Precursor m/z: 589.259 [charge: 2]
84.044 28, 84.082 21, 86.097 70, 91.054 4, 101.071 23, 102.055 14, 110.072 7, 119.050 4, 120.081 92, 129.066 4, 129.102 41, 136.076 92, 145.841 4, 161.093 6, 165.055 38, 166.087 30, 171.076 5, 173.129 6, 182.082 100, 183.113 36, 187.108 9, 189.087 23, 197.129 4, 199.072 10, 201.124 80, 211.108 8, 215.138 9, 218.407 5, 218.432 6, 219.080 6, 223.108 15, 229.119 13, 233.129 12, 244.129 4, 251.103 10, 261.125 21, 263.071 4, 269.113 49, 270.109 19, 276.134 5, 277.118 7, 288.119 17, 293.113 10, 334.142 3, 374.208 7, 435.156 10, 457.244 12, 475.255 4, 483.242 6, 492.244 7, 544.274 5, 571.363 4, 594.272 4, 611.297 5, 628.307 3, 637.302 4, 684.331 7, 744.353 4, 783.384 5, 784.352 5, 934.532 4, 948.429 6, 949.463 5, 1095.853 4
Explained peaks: 182.082 (y1+), 269.113 (y2+), 483.242 (y4+), 288.119 (b3+), 435.156 (b4+), 251.103 (y2-H2O+), 628.307 (y5-H2O+), 199.072 (b2-H2O+), 270.109 (b3-H2O+), 744.353 (b7-CH4SO+), 189.087 (a2+), 374.208 (PYL internal), 475.255 (PYLT internal), 86.097 (imm(L/I)), 136.076 (imm(Y))
Possible identities: {"DTAM[+15.9949]PYLTSY": "confident"}
Modified residues: oxidation on M4; Matched intensity: 39%; Taxon: Homo sapiens; Stretches of unproven order: D1-A3, P5-Y6, L7-T8

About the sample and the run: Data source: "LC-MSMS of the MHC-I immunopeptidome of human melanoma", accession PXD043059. The biological material was derived from Homo sapiens. Recorded for this sample: extract: MHC class I immunoprecipitated peptides. These peptides were analyzed without prior protease digestion. Recorded on orbitrap.